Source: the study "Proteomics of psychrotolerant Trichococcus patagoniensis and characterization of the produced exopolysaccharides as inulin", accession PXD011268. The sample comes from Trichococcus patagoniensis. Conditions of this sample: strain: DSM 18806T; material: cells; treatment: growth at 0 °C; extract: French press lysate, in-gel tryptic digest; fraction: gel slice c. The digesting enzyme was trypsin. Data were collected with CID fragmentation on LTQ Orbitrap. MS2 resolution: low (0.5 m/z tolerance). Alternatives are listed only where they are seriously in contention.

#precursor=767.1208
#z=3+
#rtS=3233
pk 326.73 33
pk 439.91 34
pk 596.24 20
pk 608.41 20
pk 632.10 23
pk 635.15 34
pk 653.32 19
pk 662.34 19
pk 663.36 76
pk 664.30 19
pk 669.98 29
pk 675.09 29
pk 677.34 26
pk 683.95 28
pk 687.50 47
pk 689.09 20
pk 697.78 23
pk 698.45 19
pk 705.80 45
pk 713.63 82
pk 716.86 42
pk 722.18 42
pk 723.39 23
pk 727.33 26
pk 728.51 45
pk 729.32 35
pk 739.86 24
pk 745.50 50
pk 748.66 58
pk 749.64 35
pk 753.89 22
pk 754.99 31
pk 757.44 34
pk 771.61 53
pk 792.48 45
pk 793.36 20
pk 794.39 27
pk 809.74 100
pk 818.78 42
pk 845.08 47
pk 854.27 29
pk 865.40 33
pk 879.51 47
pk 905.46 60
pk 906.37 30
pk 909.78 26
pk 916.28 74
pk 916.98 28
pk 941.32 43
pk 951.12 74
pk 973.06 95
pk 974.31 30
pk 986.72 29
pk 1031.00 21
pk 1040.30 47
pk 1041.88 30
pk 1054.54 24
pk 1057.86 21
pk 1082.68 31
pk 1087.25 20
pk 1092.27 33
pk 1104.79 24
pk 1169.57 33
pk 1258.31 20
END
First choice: LAGLITIKDIEKVIEFPNSAK (confident, 99%)
Mods: none; Theoretical neutral mass: 2298.3199 Da; Mass error: +9.0 ppm; From protein: Inosine-5'-monophosphate dehydrogenase (guaB, A0A2T5IIF9); Species: Trichococcus patagoniensis
Fragment annotation: y6 (663.36); y6 M+1 (664.30); b13 2+ (697.78); y13 2+ (745.50); y7 (792.48); y7 M+1 (793.36); y14 2+ (809.74); y8 (905.46); y8 M+1 (906.37); y16 2+ (916.98); b17 2+ (941.32); y17 2+ (973.06); b19 2+ (1041.88)